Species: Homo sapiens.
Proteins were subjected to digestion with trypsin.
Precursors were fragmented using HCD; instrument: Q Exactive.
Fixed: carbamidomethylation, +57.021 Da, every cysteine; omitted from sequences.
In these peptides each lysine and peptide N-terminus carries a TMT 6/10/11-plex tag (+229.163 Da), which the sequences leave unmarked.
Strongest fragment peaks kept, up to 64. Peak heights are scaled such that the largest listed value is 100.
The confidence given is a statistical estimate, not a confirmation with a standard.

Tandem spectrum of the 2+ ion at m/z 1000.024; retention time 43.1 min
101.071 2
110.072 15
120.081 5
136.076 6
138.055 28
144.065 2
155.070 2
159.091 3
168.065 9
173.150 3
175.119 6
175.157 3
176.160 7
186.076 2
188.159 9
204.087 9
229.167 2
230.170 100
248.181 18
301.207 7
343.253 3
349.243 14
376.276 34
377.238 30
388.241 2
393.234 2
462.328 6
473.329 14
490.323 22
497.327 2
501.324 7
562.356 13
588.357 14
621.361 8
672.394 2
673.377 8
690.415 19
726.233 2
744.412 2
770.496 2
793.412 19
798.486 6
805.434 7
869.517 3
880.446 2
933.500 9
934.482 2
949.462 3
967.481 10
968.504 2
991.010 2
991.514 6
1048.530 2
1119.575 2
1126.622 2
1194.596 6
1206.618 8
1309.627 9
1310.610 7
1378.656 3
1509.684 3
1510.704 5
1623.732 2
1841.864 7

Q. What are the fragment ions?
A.
376.28  y1 +K
562.36  y2 +W
690.42  y3 +Q
805.43  y4 +D
933.50  y5 +Q
1206.62  y8 +SSV
377.24  b1 +F
490.32  b2 +I
621.36  b3 +M
793.41  b5 +GD
880.45  b6 +S
967.48  b7 +S
1194.60  b9 +VQ
1309.63  b10 +D
949.46  b7-H2O
1048.53  b8-H2O
349.24  a1
462.33  a2
991.01  prec-H2O²⁺
991.51  prec-NH3²⁺
101.07  Q immonium
120.08  F immonium
159.09  W immonium
230.17  cleaved tag

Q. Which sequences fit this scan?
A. FIMGDSSVQDQWK (prob. 99%)

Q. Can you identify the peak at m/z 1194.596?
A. m/z 1194.596 is labelled b9, which refers to the first 9 residues (FIMGDSSVQ), charge 1+.

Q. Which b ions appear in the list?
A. b1, b2, b3, b5, b6, b7, b9 and b10.

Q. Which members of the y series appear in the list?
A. y1, y2, y3, y4, y5 and y8.